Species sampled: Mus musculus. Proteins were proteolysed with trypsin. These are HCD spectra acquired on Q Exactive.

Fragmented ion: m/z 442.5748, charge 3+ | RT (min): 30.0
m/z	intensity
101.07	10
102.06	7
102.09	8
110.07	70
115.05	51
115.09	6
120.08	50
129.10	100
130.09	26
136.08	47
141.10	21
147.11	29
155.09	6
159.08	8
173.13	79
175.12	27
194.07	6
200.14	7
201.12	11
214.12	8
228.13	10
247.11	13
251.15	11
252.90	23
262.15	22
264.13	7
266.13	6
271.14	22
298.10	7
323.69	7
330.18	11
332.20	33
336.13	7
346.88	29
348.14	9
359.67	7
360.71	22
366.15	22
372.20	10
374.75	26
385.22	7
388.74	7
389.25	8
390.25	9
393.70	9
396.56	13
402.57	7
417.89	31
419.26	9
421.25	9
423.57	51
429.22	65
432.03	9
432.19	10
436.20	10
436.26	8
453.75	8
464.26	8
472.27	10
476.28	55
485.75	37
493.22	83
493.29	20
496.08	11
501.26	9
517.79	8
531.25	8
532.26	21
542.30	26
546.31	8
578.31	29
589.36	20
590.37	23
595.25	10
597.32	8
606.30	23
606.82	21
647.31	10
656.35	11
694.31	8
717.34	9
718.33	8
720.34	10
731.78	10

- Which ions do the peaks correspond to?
  110.07 immonium H, 175.12 y1, 247.11 y4++, 360.71 b5++, 372.20 y3-CH4SO, 421.25 precursor-CH4SO+++, 429.22 y4-CH4SO, 436.20 y3, 453.75 y8-CH4SO++, 485.75 y8++, 493.22 y4, 493.29 b3, 542.30 y5-CH4SO, 606.30 y5, 606.82 y9++, 656.35 y6-CH4SO, 720.34 y6

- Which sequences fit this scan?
  LK[+114.0429]HLNLGM[+15.9949]NR (high)

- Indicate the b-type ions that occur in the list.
  b3 and b5.

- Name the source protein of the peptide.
  Ras suppressor protein 1 (Rsu1, Q01730), residues 88 to 97.

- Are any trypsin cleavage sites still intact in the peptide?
  No missed sites.

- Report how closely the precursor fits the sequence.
  Taking 442.5751 as the calculated m/z, the error equals -0.6 ppm.